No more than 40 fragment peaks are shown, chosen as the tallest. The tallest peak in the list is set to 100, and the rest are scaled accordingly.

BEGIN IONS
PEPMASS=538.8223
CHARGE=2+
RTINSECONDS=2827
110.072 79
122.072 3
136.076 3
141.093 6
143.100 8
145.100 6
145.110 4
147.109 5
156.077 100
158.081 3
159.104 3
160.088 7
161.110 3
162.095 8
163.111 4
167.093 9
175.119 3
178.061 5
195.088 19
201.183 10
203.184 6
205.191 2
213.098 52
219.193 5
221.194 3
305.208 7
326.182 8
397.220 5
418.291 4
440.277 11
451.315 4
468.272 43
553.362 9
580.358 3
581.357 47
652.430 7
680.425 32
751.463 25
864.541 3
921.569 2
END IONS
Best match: (itraq8)-YLVALGH
ID confidence: 0.99
Molecular formula: C44[13C]7H81N12[15N]O12 | Mass error: -3.0 ppm | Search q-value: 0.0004 | Source protein: PDZ and LIM domain protein 7 (PDLIM7, Q9NR12) | Species: Homo sapiens
Peak assignments: 156.077 [y1], 110.072 [imm(H)], 213.098 [y2], 581.357 [b2], 468.272 [b1], 680.425 [b3], 751.463 [b4], 195.088 [y2-H2O], 440.277 [a1], 553.362 [a2], 326.182 [y3], 652.430 [a3], 397.220 [y4], 136.076 [imm(Y)], 864.541 [b5], 921.569 [b6]

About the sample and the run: Sample origin: Homo sapiens. Sample conditions: material: uterosacral ligament connective tissue. Proteolysis: trypsin. Which instrument? Q Exactive.